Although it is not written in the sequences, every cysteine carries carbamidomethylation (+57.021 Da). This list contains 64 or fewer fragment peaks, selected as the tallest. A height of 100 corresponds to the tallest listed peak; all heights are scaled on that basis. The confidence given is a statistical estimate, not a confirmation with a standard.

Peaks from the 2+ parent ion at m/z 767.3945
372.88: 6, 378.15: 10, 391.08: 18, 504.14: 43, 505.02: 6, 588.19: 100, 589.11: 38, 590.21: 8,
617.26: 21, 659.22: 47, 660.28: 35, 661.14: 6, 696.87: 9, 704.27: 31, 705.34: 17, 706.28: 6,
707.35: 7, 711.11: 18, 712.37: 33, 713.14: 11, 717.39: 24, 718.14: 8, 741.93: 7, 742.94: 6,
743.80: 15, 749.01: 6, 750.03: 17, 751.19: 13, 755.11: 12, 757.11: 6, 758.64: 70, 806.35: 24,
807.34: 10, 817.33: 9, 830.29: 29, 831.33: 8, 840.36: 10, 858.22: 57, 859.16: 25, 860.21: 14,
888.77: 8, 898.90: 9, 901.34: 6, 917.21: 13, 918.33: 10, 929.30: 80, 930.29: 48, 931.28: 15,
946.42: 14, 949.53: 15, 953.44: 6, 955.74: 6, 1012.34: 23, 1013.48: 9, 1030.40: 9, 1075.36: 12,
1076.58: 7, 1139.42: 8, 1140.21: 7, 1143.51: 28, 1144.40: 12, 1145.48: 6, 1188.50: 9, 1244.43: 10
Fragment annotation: 588.19 b5 | 758.64 prec-H2O(2+) | 504.14 y4 | 589.11 b5 M+1 | 704.27 y6 | 830.29 b7 | 1143.51 b10 | 1012.34 b9-H2O | 617.26 y5 | 391.08 y3 | 705.34 y6 M+1 | 946.42 y8 | 917.21 b8 | 1144.40 b10 M+1 | 1075.36 y9 | 1244.43 b11 | 1013.48 b9-H2O M+1 | 817.33 y7 | 1188.50 y10 | 1030.40 b9 | 831.33 b7 M+1 | 505.02 y4 M+1
Assignment: DVMLEELSLLTN[Deamidated]R
Confidence in the match: 98%
Mass error: -0.8 ppm
Intensity explained: 44%
Neutral mass: 1532.774 Da

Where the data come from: Digestion of the proteins employed trypsin. Fragmentation by CID. Fragment m/z values are accurate only to about 0.5.